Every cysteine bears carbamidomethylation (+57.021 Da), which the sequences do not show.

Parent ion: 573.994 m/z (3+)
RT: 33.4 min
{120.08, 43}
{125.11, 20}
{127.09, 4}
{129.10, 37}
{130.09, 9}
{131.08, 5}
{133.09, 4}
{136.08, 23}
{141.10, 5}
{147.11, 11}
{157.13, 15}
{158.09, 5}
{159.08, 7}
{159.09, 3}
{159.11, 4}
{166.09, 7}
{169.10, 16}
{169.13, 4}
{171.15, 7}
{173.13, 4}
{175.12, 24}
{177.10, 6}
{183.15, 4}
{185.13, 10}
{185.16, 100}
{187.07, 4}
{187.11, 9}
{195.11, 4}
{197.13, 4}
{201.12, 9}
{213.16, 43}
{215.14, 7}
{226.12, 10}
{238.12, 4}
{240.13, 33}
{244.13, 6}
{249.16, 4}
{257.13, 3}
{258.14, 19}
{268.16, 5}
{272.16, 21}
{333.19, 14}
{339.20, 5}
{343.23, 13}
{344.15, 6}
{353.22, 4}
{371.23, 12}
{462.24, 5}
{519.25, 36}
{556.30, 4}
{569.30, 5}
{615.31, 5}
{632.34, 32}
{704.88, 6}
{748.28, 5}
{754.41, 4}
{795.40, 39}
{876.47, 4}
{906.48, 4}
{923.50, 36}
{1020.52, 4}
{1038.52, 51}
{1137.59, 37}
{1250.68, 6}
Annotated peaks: 175.12 = y1 +R, 333.19 = y3 +SA, 519.25 = y5 +GE, 632.34 = y6 +I, 795.40 = y7 +Y, 923.50 = y8 +K, 1038.52 = y9 +D, 1137.59 = y10 +V, 569.30 = y10++, 1250.68 = y11 +I, 704.88 = y13++ +SA, 754.41 = y14++ +V, 213.16 = b2 +IV, 158.09 = y1-NH3, 615.31 = y6-NH3, 1020.52 = y9-H2O, 185.16 = a2, 131.08 = int. SA-CO, 157.13 = int. AI-CO, 159.08 = int. SA, 159.11 = int. VS-CO, 169.10 = int. VS-H2O, 185.13 = int. AI, 187.07 = int. GE, 187.11 = int. VS, 240.13 = int. VSA-H2O, 244.13 = int. DK, 258.14 = int. VSA, 272.16 = int. SAI, 371.23 = int. VSAI, 136.08 = Imm-Y
Candidate sequences:
* IVVSAIVDKYIGESAR | 99%
Mods: none; Elemental formula: C77H130N20O24; Matched intensity: 70%; Protein match: 26S protease regulatory subunit 10B, putative (PF3D7_1306400, Q8IEQ1); Location: 202-217; Taxon: Plasmodium falciparum

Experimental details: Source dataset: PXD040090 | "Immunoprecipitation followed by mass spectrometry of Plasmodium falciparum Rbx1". The sample analysed here came from Plasmodium falciparum 3D7. Parasite lysates (NP-40) immunoprecipitated with Myc-Trap beads; eluates stacked on SDS-PAGE, in-gel trypsin digestion; LC-MS/MS on Q Exactive HF with HCD fragmentation. Conditions of this sample: genotype: episomal PfRbx1-myc expression; treatment: Myc-Trap immunoprecipitation; extract: anti-Myc immunoprecipitate eluate. Enzymatic digestion was performed using trypsin. Run on Q Exactive HF, fragmented with HCD.